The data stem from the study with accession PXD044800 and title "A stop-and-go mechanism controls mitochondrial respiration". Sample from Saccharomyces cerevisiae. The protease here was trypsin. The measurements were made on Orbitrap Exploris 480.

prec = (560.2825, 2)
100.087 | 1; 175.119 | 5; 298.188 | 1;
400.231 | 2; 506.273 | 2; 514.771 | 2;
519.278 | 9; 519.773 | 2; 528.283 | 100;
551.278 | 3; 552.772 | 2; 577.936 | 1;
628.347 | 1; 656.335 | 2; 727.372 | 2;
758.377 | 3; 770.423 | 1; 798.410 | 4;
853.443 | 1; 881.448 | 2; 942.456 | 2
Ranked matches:
* (+27.99)-IRTQEAAM(+15.99)R (confidence 35%)
Neutral mass: 1118.550 Da
Fragment assignments:
parent-64^2	528.283
y(1)	175.119
b(7)	798.410
parent-18^2	551.278
y(7)-64	758.377
b(5)	656.335
b(6)	727.372
y(4)-64	400.231
b(8)-64	881.448
b(2)	298.188